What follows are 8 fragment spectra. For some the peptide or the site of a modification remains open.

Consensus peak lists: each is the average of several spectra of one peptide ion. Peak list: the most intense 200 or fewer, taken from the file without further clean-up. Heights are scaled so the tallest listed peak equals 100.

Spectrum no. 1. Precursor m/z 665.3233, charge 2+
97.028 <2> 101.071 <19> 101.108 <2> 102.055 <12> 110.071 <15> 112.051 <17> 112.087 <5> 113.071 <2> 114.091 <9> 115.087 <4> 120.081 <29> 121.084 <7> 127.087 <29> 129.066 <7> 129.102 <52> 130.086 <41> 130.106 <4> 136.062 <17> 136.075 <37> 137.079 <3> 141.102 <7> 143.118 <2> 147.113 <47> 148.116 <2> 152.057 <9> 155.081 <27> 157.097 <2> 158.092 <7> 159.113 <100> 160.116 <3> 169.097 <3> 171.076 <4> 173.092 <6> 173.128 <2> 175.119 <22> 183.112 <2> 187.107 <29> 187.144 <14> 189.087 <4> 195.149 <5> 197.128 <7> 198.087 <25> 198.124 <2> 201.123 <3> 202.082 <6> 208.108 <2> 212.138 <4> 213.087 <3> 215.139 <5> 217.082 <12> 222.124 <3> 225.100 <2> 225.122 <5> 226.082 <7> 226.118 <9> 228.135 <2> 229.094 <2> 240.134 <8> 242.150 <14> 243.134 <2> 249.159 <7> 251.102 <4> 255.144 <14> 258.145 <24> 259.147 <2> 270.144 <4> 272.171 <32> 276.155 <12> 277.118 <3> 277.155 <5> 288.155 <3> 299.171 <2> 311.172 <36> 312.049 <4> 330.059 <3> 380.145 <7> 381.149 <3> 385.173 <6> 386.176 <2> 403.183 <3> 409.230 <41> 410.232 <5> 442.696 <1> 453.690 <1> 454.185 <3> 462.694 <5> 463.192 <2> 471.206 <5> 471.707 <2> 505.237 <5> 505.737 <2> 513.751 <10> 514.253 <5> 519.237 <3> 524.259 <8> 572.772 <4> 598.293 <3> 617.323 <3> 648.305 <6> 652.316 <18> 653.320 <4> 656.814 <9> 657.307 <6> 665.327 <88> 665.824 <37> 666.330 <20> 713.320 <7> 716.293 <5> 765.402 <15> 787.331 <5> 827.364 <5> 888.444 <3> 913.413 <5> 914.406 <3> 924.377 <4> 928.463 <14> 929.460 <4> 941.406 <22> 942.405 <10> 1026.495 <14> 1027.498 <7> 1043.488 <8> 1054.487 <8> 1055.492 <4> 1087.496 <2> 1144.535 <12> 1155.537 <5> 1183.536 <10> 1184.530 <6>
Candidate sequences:
1. GPATDRDNNLEK (confident)
Formula: C53H88N18O22
Cleavages seen: 9 of 11
From protein: Pyruvate kinase II (pykA, P21599)
Residues whose order the peaks leave open: G1-P2, T4-D5
Fragment annotation:
K immonium	101.108
E immonium	102.055
R-NH3 immonium	112.087
a2	127.087
y1-H2O	129.102
y1-NH3	130.086
y1-H2O+i	130.106
y1	147.113
y1+i	148.116
b2	155.081
a3	198.124
b3-H2O	208.108
b3	226.118
y2-H2O	258.145
y2-H2O+i	259.147
internal-PAT	270.144
y2	276.155
y2+i	277.155
internal-PATD	385.173
internal-RDN	386.176
b9-NH3(2+)	462.694
b9-NH3(2+)+i	463.192
b9(2+)	471.206
b9(2+)+i	471.707
b10-NH3(2+)	519.237
b6	598.293
y5	617.323
p-NH3(2+)	656.814
p-NH3(2+)+i	657.307
p(2+)	665.327
p(2+)+i	665.824
p(2+)+2i	666.330
b7	713.320
b8	827.364
y7	888.444
a9	913.413
a9+i	914.406
b9-NH3	924.377
b9	941.406
b9+i	942.405
a10	1026.495
a10+i	1027.498
b10	1054.487
b10+i	1055.492
y9-NH3	1087.496
a11	1155.537
b11	1183.536
b11+i	1184.530

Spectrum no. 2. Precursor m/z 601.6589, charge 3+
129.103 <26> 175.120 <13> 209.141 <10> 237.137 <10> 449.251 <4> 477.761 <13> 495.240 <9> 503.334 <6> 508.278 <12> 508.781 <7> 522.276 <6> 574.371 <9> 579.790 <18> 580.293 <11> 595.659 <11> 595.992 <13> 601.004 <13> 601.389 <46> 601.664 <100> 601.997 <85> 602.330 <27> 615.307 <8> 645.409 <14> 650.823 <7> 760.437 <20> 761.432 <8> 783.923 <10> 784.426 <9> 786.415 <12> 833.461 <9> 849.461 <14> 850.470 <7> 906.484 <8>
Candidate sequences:
1. HVIRDIDGHDAASIKR (confident)
Formula: C76H127N27O24
Cleavages seen: 9 of 15
From protein: Transketolase 1 (tktA, P27302)
Residues whose order the peaks leave open: I3-D7, S13-K15
Fragment annotation:
y1	175.120
a2	209.141
b2	237.137
y8(2+)	449.251
y9(2+)	477.761
y4	503.334
b9(2+)	522.276
y5	574.371
b10(2+)	579.790
b10(2+)+i	580.293
p-H2O(3+)	595.659
p-H2O(3+)+i	595.992
p(3+)	601.664
p(3+)+i	601.997
p(3+)+2i	602.330
b11(2+)	615.307
y6	645.409
b12(2+)	650.823
y7	760.437
y7+i	761.432
y14(2+)	783.923
y14(2+)+i	784.426
y15(2+)	833.461
b7	849.461
b7+i	850.470
b8	906.484

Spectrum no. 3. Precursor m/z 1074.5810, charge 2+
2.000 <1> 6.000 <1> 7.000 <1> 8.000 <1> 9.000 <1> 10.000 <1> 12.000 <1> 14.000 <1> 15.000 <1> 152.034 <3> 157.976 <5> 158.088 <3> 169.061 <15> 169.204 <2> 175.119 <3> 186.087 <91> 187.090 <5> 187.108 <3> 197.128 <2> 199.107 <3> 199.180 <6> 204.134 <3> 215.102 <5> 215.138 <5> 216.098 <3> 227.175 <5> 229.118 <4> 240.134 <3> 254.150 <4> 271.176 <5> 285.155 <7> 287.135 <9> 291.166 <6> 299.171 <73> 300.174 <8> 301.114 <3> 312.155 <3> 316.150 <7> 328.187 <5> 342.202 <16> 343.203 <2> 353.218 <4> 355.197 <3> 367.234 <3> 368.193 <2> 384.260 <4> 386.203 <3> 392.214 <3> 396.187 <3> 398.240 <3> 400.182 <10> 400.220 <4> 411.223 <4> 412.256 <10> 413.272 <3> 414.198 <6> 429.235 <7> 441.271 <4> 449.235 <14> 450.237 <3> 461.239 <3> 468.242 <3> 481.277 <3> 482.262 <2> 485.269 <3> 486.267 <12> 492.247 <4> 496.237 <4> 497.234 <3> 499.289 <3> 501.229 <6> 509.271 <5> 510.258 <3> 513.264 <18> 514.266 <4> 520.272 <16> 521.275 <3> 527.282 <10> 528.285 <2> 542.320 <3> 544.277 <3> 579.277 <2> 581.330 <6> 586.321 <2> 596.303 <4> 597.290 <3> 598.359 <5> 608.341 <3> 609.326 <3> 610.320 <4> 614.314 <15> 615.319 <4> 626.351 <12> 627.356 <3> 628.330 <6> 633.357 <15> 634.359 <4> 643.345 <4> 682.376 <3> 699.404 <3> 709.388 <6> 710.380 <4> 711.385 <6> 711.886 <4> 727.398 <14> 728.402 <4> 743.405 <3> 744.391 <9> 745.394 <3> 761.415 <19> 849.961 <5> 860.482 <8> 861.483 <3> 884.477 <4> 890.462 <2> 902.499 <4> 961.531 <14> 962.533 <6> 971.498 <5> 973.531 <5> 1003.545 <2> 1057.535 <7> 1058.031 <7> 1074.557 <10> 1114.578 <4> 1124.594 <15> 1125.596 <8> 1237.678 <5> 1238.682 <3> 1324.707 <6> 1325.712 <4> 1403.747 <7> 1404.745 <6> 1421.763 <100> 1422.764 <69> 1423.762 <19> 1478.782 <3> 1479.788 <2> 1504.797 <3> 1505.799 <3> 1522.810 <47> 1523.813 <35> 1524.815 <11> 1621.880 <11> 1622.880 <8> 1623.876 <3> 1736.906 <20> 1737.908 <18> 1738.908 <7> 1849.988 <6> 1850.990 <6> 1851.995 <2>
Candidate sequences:
1. GQIIDVTPSLYTVQLAGTSGK (confident)
Formula: C95H158N24O32
Cleavages seen: 18 of 20
From protein: Acetolactate synthase isozyme 3 small subunit (ilvH, P00894)
Residues whose order the peaks leave open: G1-Q2, G20-K21
Fragment annotation:
b2-NH3	169.061
b2	186.087
b2+i	187.090
y2-NH3	187.108
internal-TP	199.107
internal-II-CO	199.180
y2	204.134
internal-DV	215.102
internal-II	227.175
internal-ID	229.118
a3	271.176
y3	291.166
b3	299.171
b3+i	300.174
internal-DVT	316.150
internal-IDV	328.187
internal-IID	342.202
internal-LAGT	343.203
a4	384.260
y4	392.214
b4	412.256
internal-IDVT	429.235
internal-IIDV	441.271
y5	449.235
y5+i	450.237
internal-PSLY	461.239
internal-YTVQ	492.247
a5	499.289
b5-H2O	509.271
b5-NH3	510.258
y6	520.272
y6+i	521.275
b5	527.282
b5+i	528.285
a6	598.359
b6-H2O	608.341
b6-NH3	609.326
b6	626.351
b6+i	627.356
y7	633.357
y7+i	634.359
a7	699.404
b7-H2O	709.388
b7-H2O+i	710.380
y14(2+)	711.385
y14(2+)+i	711.886
b7	727.398
b7+i	728.402
y8-H2O	743.405
y8-NH3	744.391
y8-NH3+i	745.394
y8	761.415
y9	860.482
y9+i	861.483
y10	961.531
y10+i	962.533
y19-NH3(2+)	973.531
y11	1124.594
y11+i	1125.596
y12	1237.678
y12+i	1238.682
y13	1324.707
y13+i	1325.712
y14-H2O	1403.747
y14-H2O+i	1404.745
y14	1421.763
y14+i	1422.764
y14+2i	1423.762
y15-H2O	1504.797
y15-H2O+i	1505.799
y15	1522.810
y15+i	1523.813
y15+2i	1524.815
y16	1621.880
y16+i	1622.880
y16+2i	1623.876
y17	1736.906
y17+i	1737.908
y17+2i	1738.908
y18	1849.988
y18+i	1850.990
y18+2i	1851.995

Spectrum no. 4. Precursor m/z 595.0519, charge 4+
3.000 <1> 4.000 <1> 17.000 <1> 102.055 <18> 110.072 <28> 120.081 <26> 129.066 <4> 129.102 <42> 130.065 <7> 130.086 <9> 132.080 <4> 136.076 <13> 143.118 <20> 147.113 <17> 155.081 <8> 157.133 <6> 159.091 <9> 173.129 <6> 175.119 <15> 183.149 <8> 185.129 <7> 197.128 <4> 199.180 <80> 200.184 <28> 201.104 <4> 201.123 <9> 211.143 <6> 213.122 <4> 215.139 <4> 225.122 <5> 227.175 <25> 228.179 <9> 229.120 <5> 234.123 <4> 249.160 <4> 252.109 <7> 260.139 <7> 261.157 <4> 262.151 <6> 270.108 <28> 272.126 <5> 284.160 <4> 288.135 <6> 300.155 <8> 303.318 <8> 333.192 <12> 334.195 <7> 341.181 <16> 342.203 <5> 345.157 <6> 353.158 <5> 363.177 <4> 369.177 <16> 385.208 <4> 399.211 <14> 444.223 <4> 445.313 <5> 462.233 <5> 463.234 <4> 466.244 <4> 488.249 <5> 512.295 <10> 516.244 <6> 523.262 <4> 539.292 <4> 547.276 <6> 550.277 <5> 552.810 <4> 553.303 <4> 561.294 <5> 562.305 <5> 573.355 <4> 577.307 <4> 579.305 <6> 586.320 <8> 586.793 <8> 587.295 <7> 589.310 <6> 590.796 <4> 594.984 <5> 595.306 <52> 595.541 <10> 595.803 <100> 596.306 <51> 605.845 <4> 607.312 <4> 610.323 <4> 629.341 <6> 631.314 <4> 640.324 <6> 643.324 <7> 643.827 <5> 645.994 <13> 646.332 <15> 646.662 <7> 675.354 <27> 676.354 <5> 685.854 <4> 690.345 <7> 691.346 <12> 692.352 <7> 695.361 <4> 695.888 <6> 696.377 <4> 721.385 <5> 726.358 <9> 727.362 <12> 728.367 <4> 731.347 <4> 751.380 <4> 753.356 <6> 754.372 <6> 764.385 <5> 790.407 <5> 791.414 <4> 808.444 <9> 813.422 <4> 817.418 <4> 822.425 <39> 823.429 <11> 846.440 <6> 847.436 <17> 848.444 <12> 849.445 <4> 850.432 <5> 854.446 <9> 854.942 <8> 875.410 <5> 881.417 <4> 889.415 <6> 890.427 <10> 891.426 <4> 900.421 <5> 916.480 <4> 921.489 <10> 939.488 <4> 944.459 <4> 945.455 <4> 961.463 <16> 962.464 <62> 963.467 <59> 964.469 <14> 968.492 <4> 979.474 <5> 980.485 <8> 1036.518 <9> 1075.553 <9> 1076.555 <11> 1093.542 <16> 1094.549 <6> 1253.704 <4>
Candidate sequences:
1. HNTLGTEFKAWLEEEM(ox)GIKK (confident)
Formula: C106H165N27O33S
Cleavages seen: 13 of 19
From protein: UTP--glucose-1-phosphate uridylyltransferase (galU, P0AEP3)
Residues whose order the peaks leave open: H1-N2, T6-E7, K9-A10, E15-M16, G17-K19
Fragment annotation:
E immonium	102.055
H immonium	110.072
F immonium	120.081
y1-H2O	129.102
y1-NH3	130.086
y1	147.113
W immonium	159.091
b2	252.109
b3	353.158
y4	445.313
b4	466.244
b5	523.262
b10(2+)	550.277
p-NH3(4+)	590.796
y10-NH3(2+)	631.314
b11(2+)	643.324
b11(2+)+i	643.827
b12-NH3(2+)	691.346
y6	721.385
b7	753.356
b13(2+)	764.385
y7	850.432
b8	900.421
y8-H2O	961.463
y8-NH3	962.464
y8-NH3+i	963.467
y8-NH3+2i	964.469
y8	979.474

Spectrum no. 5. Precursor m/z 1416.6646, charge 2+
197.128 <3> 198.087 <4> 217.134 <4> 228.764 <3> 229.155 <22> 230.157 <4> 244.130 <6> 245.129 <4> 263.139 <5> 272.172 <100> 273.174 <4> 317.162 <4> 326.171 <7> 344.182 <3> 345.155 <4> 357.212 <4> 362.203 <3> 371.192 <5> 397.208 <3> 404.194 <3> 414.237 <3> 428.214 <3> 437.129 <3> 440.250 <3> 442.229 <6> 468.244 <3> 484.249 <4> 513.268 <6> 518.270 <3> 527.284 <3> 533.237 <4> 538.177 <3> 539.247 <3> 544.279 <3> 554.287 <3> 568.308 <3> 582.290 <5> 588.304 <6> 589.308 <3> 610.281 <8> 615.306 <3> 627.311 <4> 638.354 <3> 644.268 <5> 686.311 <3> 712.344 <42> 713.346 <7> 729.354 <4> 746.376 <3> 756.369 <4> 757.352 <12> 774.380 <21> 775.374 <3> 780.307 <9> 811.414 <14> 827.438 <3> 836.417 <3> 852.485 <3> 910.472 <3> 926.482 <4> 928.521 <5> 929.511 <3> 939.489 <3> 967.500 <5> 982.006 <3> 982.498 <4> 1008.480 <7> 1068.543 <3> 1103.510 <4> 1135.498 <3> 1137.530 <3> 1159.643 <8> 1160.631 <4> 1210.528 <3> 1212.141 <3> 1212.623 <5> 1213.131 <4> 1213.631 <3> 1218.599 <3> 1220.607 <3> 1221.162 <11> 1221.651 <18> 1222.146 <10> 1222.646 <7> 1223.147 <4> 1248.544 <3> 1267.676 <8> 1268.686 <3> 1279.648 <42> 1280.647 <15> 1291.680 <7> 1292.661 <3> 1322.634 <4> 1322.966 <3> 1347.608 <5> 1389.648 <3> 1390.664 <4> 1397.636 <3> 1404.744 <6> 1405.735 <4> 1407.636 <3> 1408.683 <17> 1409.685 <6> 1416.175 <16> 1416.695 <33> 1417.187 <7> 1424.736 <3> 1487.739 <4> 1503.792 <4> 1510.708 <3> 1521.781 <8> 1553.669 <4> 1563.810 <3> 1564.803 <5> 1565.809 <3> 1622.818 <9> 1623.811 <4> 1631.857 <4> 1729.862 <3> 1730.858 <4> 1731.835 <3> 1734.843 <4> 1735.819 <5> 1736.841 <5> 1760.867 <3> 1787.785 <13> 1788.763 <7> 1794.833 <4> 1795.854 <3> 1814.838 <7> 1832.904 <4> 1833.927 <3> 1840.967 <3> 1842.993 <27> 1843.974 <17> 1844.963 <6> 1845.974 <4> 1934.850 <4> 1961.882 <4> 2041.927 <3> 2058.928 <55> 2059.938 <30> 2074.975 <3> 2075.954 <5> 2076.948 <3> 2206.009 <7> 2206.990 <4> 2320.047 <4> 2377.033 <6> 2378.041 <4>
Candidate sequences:
1. GSLVVPEDYAYQLYVC(cam)DESGMPALR (possible)
2. DPGDSAEMMQARRAFLDAGHYQPLR (unlikely)
Another sequence also explains some of the peaks.
Fragment annotation (first sequence):
b4	357.212
y6-NH3	627.311
y10	1135.498
b12	1322.634
y12	1397.636
p-H2O(2+)	1407.636
y13	1510.708
b21	2377.033
b21+i	2378.041

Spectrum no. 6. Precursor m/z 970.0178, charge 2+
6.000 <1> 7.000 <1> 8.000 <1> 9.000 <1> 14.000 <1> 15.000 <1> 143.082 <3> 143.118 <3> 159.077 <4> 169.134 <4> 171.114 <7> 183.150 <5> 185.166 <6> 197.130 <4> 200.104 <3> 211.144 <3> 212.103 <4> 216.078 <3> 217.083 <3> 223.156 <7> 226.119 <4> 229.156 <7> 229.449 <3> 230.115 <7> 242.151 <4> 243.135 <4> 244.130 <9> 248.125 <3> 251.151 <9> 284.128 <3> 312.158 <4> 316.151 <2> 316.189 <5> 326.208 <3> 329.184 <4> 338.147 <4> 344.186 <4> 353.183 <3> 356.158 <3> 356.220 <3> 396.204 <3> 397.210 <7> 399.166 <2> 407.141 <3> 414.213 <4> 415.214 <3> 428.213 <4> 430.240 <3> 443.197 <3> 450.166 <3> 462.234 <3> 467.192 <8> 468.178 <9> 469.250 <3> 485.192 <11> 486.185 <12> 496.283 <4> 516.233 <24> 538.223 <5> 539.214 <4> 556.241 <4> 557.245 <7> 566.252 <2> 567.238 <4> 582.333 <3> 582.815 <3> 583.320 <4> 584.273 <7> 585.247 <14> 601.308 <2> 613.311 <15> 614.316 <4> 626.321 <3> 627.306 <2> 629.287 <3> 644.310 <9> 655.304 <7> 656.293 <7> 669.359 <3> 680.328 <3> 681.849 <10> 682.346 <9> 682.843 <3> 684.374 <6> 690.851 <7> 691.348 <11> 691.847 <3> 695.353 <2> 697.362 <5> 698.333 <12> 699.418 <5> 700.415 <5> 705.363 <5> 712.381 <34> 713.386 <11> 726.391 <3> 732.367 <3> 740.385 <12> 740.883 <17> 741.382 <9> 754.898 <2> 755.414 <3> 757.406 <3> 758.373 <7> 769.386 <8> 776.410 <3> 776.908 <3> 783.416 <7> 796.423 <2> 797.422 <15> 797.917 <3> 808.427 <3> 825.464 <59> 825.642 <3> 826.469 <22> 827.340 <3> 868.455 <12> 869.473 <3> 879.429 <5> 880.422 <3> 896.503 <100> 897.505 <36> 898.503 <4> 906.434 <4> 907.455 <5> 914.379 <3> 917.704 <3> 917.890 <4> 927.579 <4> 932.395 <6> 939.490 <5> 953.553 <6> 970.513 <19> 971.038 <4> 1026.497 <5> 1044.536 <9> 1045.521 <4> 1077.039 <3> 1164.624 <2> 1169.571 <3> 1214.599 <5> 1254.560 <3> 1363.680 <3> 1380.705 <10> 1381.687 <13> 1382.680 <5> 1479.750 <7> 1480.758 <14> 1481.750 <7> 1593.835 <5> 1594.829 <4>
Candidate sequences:
1. HIYAQVIAPNGSEVLVAAS (confident)
Formula: C87H139N23O27
Cleavages seen: 11 of 18
From protein: Large ribosomal subunit protein uL18 (rplR, P0C018)
Residues whose order the peaks leave open: H1-I2, A4-Q5, P9-G11, L15-V16, A17-S19
Fragment annotation:
y2-H2O	159.077
a2	223.156
y3-H2O	230.115
internal-VAA	242.151
y3	248.125
b2	251.151
internal-SEV	316.151
y4-H2O	329.184
internal-PNGS	356.158
b3-H2O	396.204
b3	414.213
internal-YAQV	462.234
b11(2+)	582.815
b11(2+)+i	583.320
internal-PNGSEV	584.273
b5	613.311
b5+i	614.316
b12(2+)	626.321
b13-H2O(2+)	681.849
b13-H2O(2+)+i	682.346
b13-H2O(2+)+2i	682.843
b13(2+)	690.851
b13(2+)+i	691.348
b13(2+)+2i	691.847
b6-NH3	695.353
b6	712.381
b6+i	713.386
b14(2+)	740.385
b14(2+)+i	740.883
b14(2+)+2i	741.382
y8-H2O	757.406
b7-NH3	808.427
b7	825.464
b7+i	826.469
b8	896.503
b8+i	897.505
b8+2i	898.503
b11	1164.624
b13-NH3	1363.680
b13	1380.705
b13+i	1381.687
b13+2i	1382.680
b14	1479.750

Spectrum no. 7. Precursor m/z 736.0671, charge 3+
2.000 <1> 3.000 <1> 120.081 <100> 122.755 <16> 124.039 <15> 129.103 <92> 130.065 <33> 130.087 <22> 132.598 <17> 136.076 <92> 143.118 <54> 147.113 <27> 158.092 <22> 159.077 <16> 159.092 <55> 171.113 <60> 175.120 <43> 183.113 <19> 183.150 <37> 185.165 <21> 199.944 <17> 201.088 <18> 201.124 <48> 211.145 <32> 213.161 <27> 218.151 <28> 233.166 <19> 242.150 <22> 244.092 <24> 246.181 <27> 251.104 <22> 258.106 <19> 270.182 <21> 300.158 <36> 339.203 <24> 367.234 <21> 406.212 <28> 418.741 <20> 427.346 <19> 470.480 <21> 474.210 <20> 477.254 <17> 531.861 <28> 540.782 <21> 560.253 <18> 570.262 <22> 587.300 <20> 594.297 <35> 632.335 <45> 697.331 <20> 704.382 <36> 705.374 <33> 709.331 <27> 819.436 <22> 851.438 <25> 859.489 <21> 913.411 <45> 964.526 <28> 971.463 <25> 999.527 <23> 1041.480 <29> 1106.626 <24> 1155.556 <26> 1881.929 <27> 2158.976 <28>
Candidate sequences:
1. GLELLIAQTILQGFDAQYGR (probable)
Formula: C100H160N26O30
Cleavages seen: 7 of 19
From protein: Isocitrate dehydrogenase kinase/phosphatase (aceK, P11071)
Residues whose order the peaks leave open: G1-L2, L4-L11, G13-F14, A16-G19
Fragment annotation:
F immonium	120.081
Y immonium	136.076
a2	143.118
y1-NH3	158.092
b2	171.113
y1	175.120
b3	300.158
y5	594.297
y6	709.331
y8	913.411
y9	1041.480

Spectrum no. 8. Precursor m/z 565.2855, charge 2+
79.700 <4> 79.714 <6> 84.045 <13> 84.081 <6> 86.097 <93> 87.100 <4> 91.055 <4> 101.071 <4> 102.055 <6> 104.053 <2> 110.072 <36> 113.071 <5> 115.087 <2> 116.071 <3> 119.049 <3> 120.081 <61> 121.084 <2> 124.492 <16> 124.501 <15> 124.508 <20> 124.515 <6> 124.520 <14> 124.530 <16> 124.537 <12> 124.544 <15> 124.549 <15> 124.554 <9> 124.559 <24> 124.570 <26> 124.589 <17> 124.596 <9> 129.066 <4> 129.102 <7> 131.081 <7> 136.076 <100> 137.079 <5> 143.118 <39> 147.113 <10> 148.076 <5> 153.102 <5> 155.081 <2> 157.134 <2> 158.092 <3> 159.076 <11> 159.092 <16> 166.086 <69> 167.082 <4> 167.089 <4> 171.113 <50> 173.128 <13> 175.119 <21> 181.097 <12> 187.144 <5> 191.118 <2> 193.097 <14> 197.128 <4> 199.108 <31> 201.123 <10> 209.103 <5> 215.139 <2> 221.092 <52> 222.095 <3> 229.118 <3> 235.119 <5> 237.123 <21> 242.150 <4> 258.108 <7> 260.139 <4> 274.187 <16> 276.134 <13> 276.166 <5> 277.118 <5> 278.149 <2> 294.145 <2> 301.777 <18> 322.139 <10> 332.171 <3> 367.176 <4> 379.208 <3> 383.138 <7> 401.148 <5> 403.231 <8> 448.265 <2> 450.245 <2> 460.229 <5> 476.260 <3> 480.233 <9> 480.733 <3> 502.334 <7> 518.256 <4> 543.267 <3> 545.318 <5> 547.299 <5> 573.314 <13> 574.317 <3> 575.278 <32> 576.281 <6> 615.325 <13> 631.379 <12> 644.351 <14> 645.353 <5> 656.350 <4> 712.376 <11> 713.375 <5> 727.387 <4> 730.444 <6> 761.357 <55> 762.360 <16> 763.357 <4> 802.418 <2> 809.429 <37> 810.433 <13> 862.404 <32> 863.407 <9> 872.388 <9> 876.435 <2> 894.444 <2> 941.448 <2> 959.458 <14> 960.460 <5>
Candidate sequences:
1. GLPTWGDEVR (confident)
Formula: C50H76N14O16
Cleavages seen: 8 of 9
From protein: Putrescine transport ATP-binding protein PotG (potG, P31134)
Residues whose order the peaks leave open: G1-L2
Fragment annotation:
E-H2O immonium	84.045
L/I immonium	86.097
L/I immonium+i	87.100
E immonium	102.055
a2	143.118
b2-H2O	153.102
y1-NH3	158.092
W immonium	159.092
b2	171.113
y1	175.119
y2	274.187
y3	403.231
y8(2+)	480.233
y8(2+)+i	480.733
y4	518.256
y5	575.278
y5+i	576.281
y6	761.357
y6+i	762.360
y6+2i	763.357
y7	862.404
y7+i	863.407
y8-H2O	941.448
y8	959.458
y8+i	960.460

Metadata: The sample was obtained from Escherichia coli. The spectra were recorded with HCD fragmentation.